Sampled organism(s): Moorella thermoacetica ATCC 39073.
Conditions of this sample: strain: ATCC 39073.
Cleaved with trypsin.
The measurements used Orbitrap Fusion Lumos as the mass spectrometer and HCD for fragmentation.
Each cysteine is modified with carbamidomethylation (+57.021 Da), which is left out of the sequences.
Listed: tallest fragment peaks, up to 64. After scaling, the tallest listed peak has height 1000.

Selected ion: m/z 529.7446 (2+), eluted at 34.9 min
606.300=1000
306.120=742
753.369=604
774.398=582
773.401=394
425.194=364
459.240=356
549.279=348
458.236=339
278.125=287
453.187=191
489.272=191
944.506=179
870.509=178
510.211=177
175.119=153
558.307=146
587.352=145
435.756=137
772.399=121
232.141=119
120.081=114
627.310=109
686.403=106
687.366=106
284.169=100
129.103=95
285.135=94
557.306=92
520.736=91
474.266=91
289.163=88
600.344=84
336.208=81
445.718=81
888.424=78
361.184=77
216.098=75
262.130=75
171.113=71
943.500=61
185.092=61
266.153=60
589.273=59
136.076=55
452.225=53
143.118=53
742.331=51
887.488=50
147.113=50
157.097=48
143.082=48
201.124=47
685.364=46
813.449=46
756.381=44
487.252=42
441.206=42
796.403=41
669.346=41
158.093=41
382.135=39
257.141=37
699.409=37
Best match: [Gln->pyro-Glu]-QGHFGPYGGR
P(correct): 0.99
Alternative assignments: -
Mass error: +1.6 ppm
Cleavages seen: 8 of 9
Order not shown by the fragments: Q1-G2
Marked peaks:
606.300=1000 [y6]
306.120=742 [b3]
753.369=604 [y7]
774.398=582 [?]
773.401=394 [?]
425.194=364 [a4]
459.240=356 [?]
549.279=348 [y5]
458.236=339 [?]
278.125=287 [a3]
453.187=191 [b4]
489.272=191 [?]
944.506=179 [?]
870.509=178 [?]
510.211=177 [b5]
175.119=153 [y1]
558.307=146 [?]
587.352=145 [?]
435.756=137 [?]
772.399=121 [?]
232.141=119 [y2]
120.081=114 [imm(F)]
627.310=109 [?]
686.403=106 [?]
687.366=106 [?]
284.169=100 [?]
129.103=95 [?]
285.135=94 [HF internal]
557.306=92 [?]
520.736=91 [precursor-H2O^2]
474.266=91 [?]
289.163=88 [y3]
600.344=84 [?]
336.208=81 [?]
445.718=81 [y8^2]
888.424=78 [?]
361.184=77 [?]
216.098=75 [?]
262.130=75 [?]
171.113=71 [?]
943.500=61 [?]
185.092=61 [?]
266.153=60 [?]
589.273=59 [y6-NH3]
136.076=55 [imm(Y)]
452.225=53 [y4]
143.118=53 [?]
742.331=51 [?]
887.488=50 [?]
147.113=50 [?]
157.097=48 [?]
143.082=48 [?]
201.124=47 [?]
685.364=46 [?]
813.449=46 [?]
756.381=44 [?]
487.252=42 [?]
441.206=42 [?]
796.403=41 [?]
669.346=41 [?]
158.093=41 [y1-NH3]
382.135=39 [?]
257.141=37 [HF-CO internal]
699.409=37 [?]
Looks chimeric with: LGISQVPEGR [z=2] - 171.113: b2 | 361.184: y3 | 458.236: y4 | 557.306: y5 | 685.364: y6 | 772.399: y7